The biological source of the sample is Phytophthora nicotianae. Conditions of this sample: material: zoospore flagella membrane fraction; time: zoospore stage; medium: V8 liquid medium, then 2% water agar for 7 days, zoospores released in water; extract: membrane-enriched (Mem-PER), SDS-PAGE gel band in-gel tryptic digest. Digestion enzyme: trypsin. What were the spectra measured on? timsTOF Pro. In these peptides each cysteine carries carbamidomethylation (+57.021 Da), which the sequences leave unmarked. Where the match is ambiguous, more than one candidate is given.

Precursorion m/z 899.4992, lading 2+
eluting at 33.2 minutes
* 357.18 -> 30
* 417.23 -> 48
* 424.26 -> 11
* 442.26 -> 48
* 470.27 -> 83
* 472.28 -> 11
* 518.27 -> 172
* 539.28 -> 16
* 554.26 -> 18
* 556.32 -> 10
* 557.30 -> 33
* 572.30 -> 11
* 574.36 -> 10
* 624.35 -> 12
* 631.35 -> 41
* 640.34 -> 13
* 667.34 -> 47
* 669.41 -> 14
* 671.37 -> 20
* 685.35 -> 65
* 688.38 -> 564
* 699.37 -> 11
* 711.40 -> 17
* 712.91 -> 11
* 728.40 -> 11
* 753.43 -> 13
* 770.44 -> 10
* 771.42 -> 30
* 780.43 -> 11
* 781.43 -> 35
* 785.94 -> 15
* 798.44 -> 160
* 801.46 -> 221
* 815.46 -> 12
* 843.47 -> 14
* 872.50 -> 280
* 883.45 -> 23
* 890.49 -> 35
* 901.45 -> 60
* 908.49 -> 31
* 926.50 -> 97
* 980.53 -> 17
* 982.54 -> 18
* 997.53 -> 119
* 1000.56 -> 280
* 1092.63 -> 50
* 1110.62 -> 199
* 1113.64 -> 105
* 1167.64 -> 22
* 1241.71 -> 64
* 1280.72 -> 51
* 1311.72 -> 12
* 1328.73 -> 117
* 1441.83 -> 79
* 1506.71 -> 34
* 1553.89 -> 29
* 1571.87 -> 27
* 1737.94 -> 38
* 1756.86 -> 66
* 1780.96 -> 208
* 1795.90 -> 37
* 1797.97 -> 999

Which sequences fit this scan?
GGIELSQLQAIGITNQR 99%

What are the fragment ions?
357.18: b4; 417.23: y3; 470.27: b5; 518.27: y4; 539.28: b6-H2O; 557.30: b6; 631.35: y5; 667.34: b7-H2O; 685.35: b7; 688.38: y6; 712.91: y13-NH3++; 770.44: a8; 780.43: b8-H2O; 785.94: y14++; 798.44: b8; 801.46: y7; 872.50: y8; 890.49: parent-H2O++; 908.49: b9-H2O; 926.50: b9; 982.54: y9-H2O; 997.53: b10; 1000.56: y9; 1110.62: b11; 1113.64: y10; 1167.64: b12; 1241.71: y11; 1280.72: b13; 1311.72: y12-NH3; 1328.73: y12; 1441.83: y13

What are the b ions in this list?
b4, b5, b6, b7, b8, b9, b10, b11, b12 and b13.